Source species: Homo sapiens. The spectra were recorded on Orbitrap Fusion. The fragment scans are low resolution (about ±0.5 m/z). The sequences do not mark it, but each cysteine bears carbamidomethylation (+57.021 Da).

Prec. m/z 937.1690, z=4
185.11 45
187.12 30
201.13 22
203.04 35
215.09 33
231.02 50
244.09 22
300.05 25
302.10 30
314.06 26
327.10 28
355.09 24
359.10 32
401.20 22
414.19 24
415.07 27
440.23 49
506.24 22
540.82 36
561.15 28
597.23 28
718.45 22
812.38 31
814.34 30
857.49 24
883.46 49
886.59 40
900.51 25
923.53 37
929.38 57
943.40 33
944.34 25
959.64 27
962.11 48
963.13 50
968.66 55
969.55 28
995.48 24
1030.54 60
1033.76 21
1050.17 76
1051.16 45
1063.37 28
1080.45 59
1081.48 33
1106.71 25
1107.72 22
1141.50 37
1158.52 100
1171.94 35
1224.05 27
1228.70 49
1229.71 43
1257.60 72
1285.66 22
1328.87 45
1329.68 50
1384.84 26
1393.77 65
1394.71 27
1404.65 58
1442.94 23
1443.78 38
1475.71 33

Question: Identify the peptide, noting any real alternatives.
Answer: DDSNESDVVESLDEIYHTGTFAQIHEMQDLGDK[+8.0142], 0.99

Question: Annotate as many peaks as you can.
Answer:
  327.10 y3
  440.23 y4
  814.34 y7
  943.40 y8
  1080.45 y9
  540.82 y9^2
  597.23 y10^2
  968.66 y17^2
  1050.17 y18^2
  1106.71 y19^2
  1228.70 y21^2
  857.49 y22^3
  1328.87 y23^2
  929.38 y24^3
  1442.94 y25^2
  962.11 y25^3
  995.48 y26^3
  1033.76 y27^3
  231.02 b2
  561.15 b5
  1063.37 y9-NH3
  959.64 y17-H2O^2
  300.05 b3-H2O
  414.19 b4-H2O
  415.07 b4-NH3
  203.04 a2
  1081.48 y9+i

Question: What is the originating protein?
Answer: Lon protease homolog, mitochondrial (LONP1, P36776), residues 171 to 203.